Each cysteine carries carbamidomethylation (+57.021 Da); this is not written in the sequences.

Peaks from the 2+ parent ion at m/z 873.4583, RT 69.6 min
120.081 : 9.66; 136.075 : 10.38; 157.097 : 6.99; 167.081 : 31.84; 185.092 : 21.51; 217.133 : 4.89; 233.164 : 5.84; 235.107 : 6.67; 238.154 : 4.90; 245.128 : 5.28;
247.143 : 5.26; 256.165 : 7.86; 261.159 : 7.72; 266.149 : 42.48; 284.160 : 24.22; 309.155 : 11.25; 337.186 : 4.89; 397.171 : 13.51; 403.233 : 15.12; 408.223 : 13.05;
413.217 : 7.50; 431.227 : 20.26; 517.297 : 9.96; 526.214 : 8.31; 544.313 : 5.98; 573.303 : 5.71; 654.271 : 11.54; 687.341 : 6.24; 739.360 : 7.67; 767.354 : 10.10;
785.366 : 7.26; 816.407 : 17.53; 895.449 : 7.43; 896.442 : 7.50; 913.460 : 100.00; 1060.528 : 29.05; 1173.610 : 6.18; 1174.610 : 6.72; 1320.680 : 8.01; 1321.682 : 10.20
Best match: unassigned
Measured neutral mass: 1744.902 Da

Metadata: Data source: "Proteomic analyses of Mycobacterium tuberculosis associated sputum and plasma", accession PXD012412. The study's record names Mycobacterium tuberculosis and Homo sapiens. The sample: extract: FASP tryptic digest. Proteolysis: trypsin. Instrument: Q Exactive (fragmentation by HCD).